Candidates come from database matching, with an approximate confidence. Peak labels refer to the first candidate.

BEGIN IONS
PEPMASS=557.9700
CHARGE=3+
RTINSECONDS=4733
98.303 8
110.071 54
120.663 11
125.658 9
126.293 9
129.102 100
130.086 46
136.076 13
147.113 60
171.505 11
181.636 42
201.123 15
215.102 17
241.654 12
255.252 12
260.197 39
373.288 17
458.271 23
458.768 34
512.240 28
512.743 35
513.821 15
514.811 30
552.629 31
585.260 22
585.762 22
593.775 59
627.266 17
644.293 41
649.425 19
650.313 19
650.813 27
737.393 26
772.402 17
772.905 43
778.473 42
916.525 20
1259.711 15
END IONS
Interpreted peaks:
147.113,y1
260.197,y2
373.288,y3
649.425,y5
778.473,y6
458.271,y7²⁺
514.811,y8²⁺
772.402,y13²⁺
644.293,b6
512.240,b9²⁺
593.775,b10²⁺
650.313,b11²⁺
129.102,y1-H2O
130.086,y1-NH3
627.266,b6-NH3
585.260,b10-NH3²⁺
215.102,internal DV
110.071,Imm-H
136.076,Imm-Y
512.743,b9²⁺ isotope
585.762,b10-NH3²⁺ isotope
650.813,b11²⁺ isotope
Peptide candidates: {"KADVDDIHEYLLLK": "very high, 99%"}
Formula: C76H122N18O24; Monoisotopic mass: 1670.8879 Da; Observed mass: 1670.888 Da

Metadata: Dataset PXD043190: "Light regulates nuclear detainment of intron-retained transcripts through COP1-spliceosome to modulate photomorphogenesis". Sample origin: Arabidopsis thaliana. Conditions of this sample: genotype: DCS2 overexpression (YFP tag); treatment: immunoprecipitation bait DCS2 (YFP tag). Digest: trypsin. For these measurements the instrument was Orbitrap Fusion and fragmentation was done by HCD.